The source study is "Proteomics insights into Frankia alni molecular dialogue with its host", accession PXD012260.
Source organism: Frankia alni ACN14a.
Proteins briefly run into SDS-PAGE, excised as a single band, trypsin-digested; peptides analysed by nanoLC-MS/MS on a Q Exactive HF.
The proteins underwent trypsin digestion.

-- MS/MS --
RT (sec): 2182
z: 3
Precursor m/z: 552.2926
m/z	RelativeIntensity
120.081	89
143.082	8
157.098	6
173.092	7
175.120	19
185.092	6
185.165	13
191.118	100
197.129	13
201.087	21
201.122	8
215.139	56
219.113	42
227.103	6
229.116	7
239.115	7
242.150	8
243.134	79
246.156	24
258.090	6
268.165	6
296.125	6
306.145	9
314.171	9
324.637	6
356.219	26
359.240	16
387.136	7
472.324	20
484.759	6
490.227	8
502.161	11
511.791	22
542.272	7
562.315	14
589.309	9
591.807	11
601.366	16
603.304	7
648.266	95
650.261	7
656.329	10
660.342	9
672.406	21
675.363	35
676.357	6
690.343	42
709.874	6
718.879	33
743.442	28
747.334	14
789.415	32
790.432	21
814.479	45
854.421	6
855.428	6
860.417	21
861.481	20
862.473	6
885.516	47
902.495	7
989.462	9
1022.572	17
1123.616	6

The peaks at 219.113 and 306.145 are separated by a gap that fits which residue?
The spacing of 87.032 matches serine (S), whose residue mass is 87.032.

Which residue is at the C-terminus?
Arginine (R).

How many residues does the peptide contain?
The peptide is 16 residues long.

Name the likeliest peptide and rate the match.
AFSPETHAAAAEIIAR [near certain]

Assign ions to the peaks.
{"F immonium": 120.081, "internal AA": 143.082, "internal SP-CO": 157.098, "internal AE-CO": 173.092, "y1": 175.120, "internal SP": 185.092, "a2": 191.118, "internal AE": 201.087, "internal EI-CO": 215.139, "b2": 219.113, "internal PE": 227.103, "internal TH": 239.115, "internal EI": 243.134, "y2": 246.156, "b3": 306.145, "internal AEI": 314.171, "internal EII": 356.219, "y3": 359.240, "y4": 472.324, "y10^2": 511.791, "y11^2": 562.315, "y5": 601.366, "y6": 672.406, "y13^2": 675.363, "y14-H2O^2": 709.874, "y14^2": 718.879, "y7": 743.442, "y8": 814.479, "y9": 885.516, "y10": 1022.572, "y11": 1123.616}

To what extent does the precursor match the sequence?
By calculation the m/z is 552.2898, which means an error of +5.1 ppm.